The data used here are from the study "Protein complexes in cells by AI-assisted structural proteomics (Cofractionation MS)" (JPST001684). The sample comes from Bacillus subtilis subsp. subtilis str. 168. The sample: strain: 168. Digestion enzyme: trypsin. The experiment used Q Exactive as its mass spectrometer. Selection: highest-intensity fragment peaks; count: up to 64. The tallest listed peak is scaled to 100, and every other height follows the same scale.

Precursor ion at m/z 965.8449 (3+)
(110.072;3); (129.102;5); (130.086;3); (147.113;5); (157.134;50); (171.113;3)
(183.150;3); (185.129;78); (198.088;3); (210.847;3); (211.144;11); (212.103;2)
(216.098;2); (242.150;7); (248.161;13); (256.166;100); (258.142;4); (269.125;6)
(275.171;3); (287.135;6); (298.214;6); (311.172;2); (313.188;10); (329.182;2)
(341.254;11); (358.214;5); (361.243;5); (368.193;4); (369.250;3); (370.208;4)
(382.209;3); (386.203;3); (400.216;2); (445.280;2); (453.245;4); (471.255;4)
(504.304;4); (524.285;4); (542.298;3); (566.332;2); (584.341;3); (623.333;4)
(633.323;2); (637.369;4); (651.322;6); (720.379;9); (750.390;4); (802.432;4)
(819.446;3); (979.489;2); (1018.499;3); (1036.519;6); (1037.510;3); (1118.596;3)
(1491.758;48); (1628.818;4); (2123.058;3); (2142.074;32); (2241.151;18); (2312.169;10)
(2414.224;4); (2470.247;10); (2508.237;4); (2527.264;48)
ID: ALAIGGTAVGTGINAHPEFGELVSEE[+14.0157]ITK
Estimated confidence: strong
Mods: methylation on E26; Chemical formula: C128H207N33O43; Share of listed intensity explained: 80%; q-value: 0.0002; Protein: Fumarate hydratase class II (fumC, P07343); Location: 222-250; Observed mass: 2894.513 Da; Order not fixed by the main ion series: A1-L2, G6-T7, G10-A15, P17-F19, G20-L22, S24-E25
What each peak is:
110.07	Imm-H
129.10	y1-H2O
130.09	y1-NH3
147.11	y1
157.13	a2
171.11	int IG
185.13	b2
198.09	int GGT-H2O
216.10	int GGT
242.15	int AIG
248.16	y2
256.17	b3
287.14	int GGTA
298.21	int LAI
329.18	int IGGT
341.25	a4
361.24	y3
369.25	b4
386.20	int TGIN
504.30	y4
566.33	b7-H2O
584.34	b7
637.37	b8-H2O
720.38	y6
819.45	y7
1118.60	y10
1491.76	y13
1628.82	y14
2142.07	y20
2241.15	y21
2312.17	y22
2470.25	y24
2527.26	y25